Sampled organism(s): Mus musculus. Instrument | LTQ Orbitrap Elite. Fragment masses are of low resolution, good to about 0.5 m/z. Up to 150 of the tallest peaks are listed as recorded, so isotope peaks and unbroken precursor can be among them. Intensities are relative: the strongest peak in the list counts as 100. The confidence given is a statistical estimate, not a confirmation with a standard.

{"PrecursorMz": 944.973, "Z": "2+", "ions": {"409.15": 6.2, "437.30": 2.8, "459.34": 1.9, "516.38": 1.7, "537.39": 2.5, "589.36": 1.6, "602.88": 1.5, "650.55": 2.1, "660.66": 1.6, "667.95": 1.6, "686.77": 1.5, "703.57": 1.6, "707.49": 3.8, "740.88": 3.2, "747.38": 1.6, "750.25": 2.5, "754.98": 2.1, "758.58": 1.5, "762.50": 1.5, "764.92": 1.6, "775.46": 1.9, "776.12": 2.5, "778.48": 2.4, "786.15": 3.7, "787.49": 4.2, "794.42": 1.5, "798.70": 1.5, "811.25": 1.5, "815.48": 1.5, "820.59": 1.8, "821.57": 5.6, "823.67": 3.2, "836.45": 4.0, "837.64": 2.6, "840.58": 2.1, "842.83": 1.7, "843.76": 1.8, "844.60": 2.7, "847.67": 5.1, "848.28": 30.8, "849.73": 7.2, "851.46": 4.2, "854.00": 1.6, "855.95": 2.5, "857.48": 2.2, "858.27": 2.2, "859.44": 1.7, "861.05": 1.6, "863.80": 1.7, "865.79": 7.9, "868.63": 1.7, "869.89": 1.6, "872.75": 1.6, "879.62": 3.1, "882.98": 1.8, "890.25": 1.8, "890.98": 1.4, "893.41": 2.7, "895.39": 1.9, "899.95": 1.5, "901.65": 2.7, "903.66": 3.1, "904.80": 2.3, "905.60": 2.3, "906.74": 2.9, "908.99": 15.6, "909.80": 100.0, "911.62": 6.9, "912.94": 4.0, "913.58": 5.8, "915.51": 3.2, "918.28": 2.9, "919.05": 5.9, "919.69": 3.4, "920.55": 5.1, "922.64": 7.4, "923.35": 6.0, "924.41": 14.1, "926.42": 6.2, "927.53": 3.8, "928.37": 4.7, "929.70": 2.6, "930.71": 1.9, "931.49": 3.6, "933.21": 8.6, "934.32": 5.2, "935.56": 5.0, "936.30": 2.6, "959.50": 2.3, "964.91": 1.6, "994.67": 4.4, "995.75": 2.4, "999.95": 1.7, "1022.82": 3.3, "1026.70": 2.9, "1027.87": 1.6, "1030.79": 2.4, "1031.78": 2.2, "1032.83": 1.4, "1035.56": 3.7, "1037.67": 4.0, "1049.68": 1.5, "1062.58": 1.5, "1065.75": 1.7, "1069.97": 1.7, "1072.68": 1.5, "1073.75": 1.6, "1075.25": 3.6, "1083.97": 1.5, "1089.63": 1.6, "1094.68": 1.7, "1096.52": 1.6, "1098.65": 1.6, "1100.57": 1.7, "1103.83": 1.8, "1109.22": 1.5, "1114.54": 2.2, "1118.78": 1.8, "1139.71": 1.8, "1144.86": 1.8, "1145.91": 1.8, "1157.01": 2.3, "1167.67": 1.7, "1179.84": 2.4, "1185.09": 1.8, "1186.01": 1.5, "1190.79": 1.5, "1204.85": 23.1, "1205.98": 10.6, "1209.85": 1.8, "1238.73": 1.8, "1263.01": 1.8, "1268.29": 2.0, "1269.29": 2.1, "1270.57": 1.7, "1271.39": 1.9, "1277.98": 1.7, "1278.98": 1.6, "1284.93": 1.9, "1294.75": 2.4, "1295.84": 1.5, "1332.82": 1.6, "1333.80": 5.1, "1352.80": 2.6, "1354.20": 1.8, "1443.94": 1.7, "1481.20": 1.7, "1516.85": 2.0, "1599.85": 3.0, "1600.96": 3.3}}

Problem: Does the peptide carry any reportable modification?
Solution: Yes. Present: carbamidomethylation on C3.

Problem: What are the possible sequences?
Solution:
#1 TFC[Carbamidomethyl]FEPLESQIKHPR - 99%

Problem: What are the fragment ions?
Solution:
- y4, 537.39
- y5, 650.55
- y6, 778.48
- y7-H2O, 847.67
- y8, 994.67
- y8 isotope, 995.75
- y10, 1204.85
- y10 isotope, 1205.98
- y11, 1333.80
- b11, 1352.80
- b13-H2O, 1599.85
- b13-NH3, 1600.96

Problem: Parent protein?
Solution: Ubiquitin-like modifier-activating enzyme 6 (Uba6, Q8C7R4), residues 296 to 310.

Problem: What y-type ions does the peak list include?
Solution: y4, y5, y6, y8, y10 and y11.

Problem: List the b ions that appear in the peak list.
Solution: b11.

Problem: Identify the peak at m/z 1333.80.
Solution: Ion y11 is the peak at m/z 1333.80: the last 11 residues (EPLESQIKHPR), charge 1+.